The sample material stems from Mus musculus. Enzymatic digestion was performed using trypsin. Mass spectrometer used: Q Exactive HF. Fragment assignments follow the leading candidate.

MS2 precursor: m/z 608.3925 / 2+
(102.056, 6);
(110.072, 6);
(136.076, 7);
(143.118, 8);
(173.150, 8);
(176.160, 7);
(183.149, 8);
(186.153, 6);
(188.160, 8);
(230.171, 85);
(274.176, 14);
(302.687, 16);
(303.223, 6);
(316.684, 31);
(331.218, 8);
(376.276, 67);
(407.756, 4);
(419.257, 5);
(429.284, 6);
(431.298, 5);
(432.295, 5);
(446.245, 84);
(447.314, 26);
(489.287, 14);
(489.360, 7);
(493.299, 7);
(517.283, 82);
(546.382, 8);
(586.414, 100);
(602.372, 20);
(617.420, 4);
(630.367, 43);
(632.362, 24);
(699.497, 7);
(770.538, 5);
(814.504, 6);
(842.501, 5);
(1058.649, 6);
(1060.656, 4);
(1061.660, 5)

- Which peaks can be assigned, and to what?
  230.171,tag ion
303.223,a1
331.218,b1
376.276,y1
446.245,b2
489.287,a3
489.360,y2
517.283,b3
586.414,y3
602.372,a4
630.367,b4
699.497,y4
770.538,y5

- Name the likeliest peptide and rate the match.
  1) (tmt)-TDAIPIK(tmt), 99%

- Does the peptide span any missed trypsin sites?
  No, none.

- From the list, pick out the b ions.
  b1, b2, b3 and b4.

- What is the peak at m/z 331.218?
  Identity of m/z 331.218: b1 - the first residue (T), charge 1+.

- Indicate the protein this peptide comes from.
  Nebulin (Neb, A0A571BF58), residues 2039 to 2045.